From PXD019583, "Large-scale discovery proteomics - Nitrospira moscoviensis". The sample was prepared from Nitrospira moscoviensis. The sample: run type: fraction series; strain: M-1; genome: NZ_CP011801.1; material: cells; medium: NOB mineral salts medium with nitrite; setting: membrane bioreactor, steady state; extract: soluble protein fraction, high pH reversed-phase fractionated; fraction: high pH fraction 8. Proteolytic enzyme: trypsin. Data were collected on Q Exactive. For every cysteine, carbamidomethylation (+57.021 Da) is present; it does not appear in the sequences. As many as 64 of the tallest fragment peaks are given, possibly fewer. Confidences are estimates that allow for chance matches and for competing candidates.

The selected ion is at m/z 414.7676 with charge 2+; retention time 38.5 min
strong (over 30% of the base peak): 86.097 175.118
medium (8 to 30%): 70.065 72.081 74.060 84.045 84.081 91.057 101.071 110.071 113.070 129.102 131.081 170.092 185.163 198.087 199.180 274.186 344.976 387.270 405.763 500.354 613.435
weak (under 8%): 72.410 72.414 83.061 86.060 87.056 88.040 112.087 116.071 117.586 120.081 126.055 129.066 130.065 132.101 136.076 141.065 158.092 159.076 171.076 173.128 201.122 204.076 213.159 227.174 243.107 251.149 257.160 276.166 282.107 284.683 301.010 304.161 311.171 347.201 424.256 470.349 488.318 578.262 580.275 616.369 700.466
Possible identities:
* QSLLIVR	99%
Elemental formula: C37H69N11O10
Monoisotopic mass: 827.5229 Da
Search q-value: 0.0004
Order taken from the database: none
Fragment matches: {"72.081": "imm V", "84.045": "imm Q-NH3", "86.097": "imm L/I", "101.071": "a1", "112.087": "imm R-NH3", "158.092": "y1-NH3", "173.128": "int(SL-CO)", "175.118": "y1", "185.163": "int(IV-CO)", "198.087": "b2-H2O", "199.180": "int(LL-CO)", "201.122": "int(SL)", "213.159": "int(IV)", "227.174": "int(LL)", "257.160": "y2-NH3", "274.186": "y2", "311.171": "b3-H2O", "387.270": "y3", "405.763": "precursor-H2O++", "424.256": "b4-H2O", "500.354": "y4", "613.435": "y5", "700.466": "y6"}